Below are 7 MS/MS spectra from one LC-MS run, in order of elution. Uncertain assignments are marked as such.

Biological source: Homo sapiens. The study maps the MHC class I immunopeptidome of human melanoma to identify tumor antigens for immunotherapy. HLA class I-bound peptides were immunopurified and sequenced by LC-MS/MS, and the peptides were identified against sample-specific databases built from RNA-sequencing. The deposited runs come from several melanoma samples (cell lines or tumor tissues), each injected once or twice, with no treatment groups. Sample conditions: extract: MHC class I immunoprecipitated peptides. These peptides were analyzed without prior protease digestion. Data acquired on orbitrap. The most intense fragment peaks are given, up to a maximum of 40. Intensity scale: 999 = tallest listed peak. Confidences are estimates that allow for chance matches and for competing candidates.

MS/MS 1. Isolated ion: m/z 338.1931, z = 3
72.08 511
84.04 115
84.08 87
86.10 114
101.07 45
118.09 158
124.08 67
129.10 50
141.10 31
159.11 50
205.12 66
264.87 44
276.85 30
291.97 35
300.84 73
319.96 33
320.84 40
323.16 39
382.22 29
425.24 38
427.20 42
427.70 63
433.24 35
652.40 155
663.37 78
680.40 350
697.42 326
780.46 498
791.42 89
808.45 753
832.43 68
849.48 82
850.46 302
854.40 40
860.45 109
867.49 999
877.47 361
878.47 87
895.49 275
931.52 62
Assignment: AQRRPAQSV
Estimated probability: 85%
Not ruled out: none of these, 15%
Formula: C41H73N17O13 | Calculated monoisotopic mass: 1011.5574 Da | Share of listed intensity explained: 71% | Neutral mass: 1011.557 Da
What each peak is:
72.08 immonium V
84.04 immonium Q-NH3
101.07 immonium Q
118.09 y1
205.12 y2
652.40 a6
663.37 b6-NH3
680.40 b6
780.46 a7
791.42 b7-NH3
808.45 b7
867.49 a8
877.47 b8-H2O
878.47 b8-NH3
895.49 b8

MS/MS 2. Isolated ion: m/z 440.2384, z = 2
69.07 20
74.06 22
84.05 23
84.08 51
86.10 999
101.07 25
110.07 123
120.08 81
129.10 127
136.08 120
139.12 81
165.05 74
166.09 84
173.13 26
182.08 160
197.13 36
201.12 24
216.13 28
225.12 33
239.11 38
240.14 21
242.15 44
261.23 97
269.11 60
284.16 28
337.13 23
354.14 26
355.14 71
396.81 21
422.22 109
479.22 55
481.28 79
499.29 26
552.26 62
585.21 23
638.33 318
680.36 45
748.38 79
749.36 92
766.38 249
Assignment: IQTRGGTF
Estimated probability: 85%
Not ruled out: IQRTTNF, 10%
Formula: C38H62N12O12 | Calculated monoisotopic mass: 878.4610 Da | Share of listed intensity explained: 57% | Neutral mass: 878.462 Da
What each peak is, assuming the first:
74.06 immonium T
84.05 immonium Q-NH3
86.10 immonium L/I
101.07 immonium Q
120.08 immonium F
166.09 y1
225.12 b2-NH3
242.15 b2
481.28 b4-H2O
638.33 y6
748.38 y7-H2O
749.36 y7-NH3
766.38 y7

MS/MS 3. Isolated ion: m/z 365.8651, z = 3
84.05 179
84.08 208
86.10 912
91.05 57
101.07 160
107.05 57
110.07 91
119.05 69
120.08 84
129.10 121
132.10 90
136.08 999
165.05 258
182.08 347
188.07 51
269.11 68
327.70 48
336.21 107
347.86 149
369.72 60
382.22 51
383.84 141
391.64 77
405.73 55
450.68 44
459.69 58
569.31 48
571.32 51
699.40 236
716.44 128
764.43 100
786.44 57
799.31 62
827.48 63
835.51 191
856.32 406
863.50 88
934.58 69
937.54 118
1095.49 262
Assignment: KSRDVLQSY
Estimated probability: 90%
Formula: C47H78N14O16 | Calculated monoisotopic mass: 1094.5720 Da | Share of listed intensity explained: 51% | Neutral mass: 1094.573 Da
What each peak is:
84.05 immonium Q-NH3
84.08 immonium K-NH3
86.10 immonium L/I
101.07 immonium Q
136.08 immonium Y
182.08 y1
269.11 y2
405.73 b7-NH3 2+
569.31 b5-NH3
699.40 b6
827.48 b7

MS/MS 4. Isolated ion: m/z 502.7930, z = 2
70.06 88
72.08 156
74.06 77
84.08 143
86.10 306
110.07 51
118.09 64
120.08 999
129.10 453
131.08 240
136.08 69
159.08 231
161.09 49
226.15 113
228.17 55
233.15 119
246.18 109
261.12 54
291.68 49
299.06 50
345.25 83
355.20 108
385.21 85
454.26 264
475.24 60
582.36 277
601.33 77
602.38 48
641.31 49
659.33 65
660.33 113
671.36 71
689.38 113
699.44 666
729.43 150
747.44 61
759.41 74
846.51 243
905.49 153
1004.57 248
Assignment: SAFPKEVKV
Estimated probability: 99%
Formula: C47H77N11O13 | Calculated monoisotopic mass: 1003.5702 Da | Share of listed intensity explained: 67% | Neutral mass: 1003.571 Da
What each peak is:
70.06 immonium P
72.08 immonium V
84.08 immonium K-NH3
118.09 y1
120.08 immonium F
131.08 a2
159.08 b2
226.15 int. PK
228.17 y2-H2O
246.18 y2
345.25 y3
355.20 int. PKE
454.26 int. PKEV
582.36 int. PKEVK
602.38 y5
660.33 b6
699.44 y6
759.41 b7
846.51 y7
1004.57 precursor

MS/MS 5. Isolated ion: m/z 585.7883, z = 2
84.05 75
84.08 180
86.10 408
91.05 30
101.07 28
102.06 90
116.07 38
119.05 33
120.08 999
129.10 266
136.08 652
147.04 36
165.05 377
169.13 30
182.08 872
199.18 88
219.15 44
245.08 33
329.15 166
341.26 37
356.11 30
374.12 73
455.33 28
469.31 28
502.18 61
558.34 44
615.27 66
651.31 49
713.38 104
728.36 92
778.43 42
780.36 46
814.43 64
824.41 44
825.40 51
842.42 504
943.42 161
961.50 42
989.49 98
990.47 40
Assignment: KVIQDEEFY
Estimated probability: 99%
Formula: C54H79N11O18 | Calculated monoisotopic mass: 1169.5605 Da | Share of listed intensity explained: 75% | Neutral mass: 1169.562 Da
What each peak is:
84.05 immonium E-H2O
84.08 immonium K-NH3
86.10 immonium L/I
101.07 immonium Q
102.06 immonium E
120.08 immonium F
136.08 immonium Y
182.08 y1
245.08 int. DE
329.15 y2
341.26 b3
356.11 int. DEE-H2O
374.12 int. DEE
469.31 b4
502.18 int. QDEE
713.38 b6
814.43 a7
825.40 b7-NH3
842.42 b7
961.50 a8
989.49 b8

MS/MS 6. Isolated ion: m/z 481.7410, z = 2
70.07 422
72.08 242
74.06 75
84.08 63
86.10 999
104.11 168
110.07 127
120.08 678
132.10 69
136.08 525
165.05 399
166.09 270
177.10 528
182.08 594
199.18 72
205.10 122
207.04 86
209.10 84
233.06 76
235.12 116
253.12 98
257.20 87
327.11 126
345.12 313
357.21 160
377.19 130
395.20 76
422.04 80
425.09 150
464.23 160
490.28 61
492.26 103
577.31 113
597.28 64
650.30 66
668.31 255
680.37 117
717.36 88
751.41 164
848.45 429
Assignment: GFSPHAAIY
Estimated probability: 75%
Not ruled out: HPYQAALY, 25%
Neutral mass: 961.467 Da
What each peak is, assuming the first:
70.07 immonium P
86.10 immonium L/I
110.07 immonium H
120.08 immonium F
136.08 immonium Y
177.10 a2
182.08 y1
205.10 b2
209.10 int. HA
235.12 int. PH
377.19 int. PHAA
490.28 int. PHAAI
597.28 b6
650.30 b7-H2O
668.31 b7

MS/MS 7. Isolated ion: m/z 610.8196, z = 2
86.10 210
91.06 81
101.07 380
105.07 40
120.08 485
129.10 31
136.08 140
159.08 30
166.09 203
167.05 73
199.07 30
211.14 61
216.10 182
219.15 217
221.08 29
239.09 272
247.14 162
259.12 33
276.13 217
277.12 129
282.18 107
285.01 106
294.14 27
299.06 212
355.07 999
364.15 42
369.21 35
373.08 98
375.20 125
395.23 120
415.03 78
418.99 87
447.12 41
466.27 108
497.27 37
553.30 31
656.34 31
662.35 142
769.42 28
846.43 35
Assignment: VFQPSPLASQF
Estimated probability: 99%
Formula: C58H85N13O16 | Calculated monoisotopic mass: 1219.6237 Da | Share of listed intensity explained: 52% | Neutral mass: 1219.625 Da
What each peak is:
86.10 immonium L/I
101.07 immonium Q
120.08 immonium F
166.09 y1
219.15 a2
247.14 b2
276.13 y2-H2O
277.12 y2-NH3
282.18 int. PLA
294.14 y2
364.15 y3-NH3
369.21 int. SPLA
375.20 b3
395.23 int. PSPL
466.27 int. PSPLA
497.27 int. PLASQ
553.30 int. PSPLAS
656.34 b6
662.35 y6
769.42 b7
846.43 y8